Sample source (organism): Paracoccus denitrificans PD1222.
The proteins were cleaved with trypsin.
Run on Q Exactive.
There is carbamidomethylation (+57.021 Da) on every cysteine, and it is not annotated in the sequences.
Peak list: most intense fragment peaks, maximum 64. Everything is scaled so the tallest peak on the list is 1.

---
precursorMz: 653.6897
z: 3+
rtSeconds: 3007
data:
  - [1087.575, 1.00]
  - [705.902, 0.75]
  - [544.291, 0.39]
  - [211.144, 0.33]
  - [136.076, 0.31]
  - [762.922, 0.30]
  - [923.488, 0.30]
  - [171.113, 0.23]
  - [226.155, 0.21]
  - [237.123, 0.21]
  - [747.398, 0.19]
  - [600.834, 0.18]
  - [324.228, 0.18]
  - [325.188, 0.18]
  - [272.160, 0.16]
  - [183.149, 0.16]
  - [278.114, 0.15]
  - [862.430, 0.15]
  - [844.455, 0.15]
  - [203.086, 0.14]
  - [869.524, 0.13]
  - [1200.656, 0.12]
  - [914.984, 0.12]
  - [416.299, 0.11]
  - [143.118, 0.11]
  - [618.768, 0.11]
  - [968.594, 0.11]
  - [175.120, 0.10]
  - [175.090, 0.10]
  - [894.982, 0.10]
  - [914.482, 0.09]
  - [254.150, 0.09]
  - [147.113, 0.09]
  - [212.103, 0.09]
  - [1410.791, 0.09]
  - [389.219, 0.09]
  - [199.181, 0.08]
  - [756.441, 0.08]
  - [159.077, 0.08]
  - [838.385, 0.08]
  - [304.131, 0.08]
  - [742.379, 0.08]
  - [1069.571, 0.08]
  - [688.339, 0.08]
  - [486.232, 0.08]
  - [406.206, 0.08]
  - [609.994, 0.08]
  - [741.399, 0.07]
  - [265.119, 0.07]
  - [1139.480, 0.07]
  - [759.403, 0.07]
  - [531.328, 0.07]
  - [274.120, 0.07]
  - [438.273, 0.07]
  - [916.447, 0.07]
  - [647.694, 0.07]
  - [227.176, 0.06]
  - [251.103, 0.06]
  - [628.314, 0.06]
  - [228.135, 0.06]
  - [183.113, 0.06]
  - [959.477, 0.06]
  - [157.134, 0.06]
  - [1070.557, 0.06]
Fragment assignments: 147.11 y1, 416.30 y3, 531.33 y4, 747.40 y6, 862.43 y7, 1087.58 y9, 544.29 y9(2+), 1200.66 y10, 600.83 y10(2+), 1410.79 y12, 705.90 y12(2+), 762.92 y13(2+), 844.46 y14(2+), 894.98 y15(2+), 923.49 y16(2+), 171.11 b2, 272.16 b3, 759.40 b7, 1069.57 y9-H2O, 1070.56 y9-NH3, 914.48 y16-H2O(2+), 914.98 y16-NH3(2+), 254.15 b3-H2O, 628.31 b6-H2O, 741.40 b7-H2O, 742.38 b7-NH3, 143.12 a2, 647.69 prec-H2O(3+), 159.08 int. GT, 183.15 int. PL-CO, 199.18 int. LL-CO, 211.14 int. PL, 212.10 int. NP, 226.16 int. PK, 227.18 int. LL, 237.12 int. TY-CO, 265.12 int. TY, 278.11 int. YN, 324.23 int. PLL, 325.19 int. NPL, 438.27 int. NPLL, 136.08 imm. Y
Putative IDs: {"LGTYNPLLPKDSEDRIK": 0.99}
Chemical formula: C87H143N23O28
Bond coverage: 12 of 16
Protein: Small ribosomal subunit protein bS16 (rpsP, A1B8V3)
Location: 37-53
Precursor neutral mass: 1958.047 Da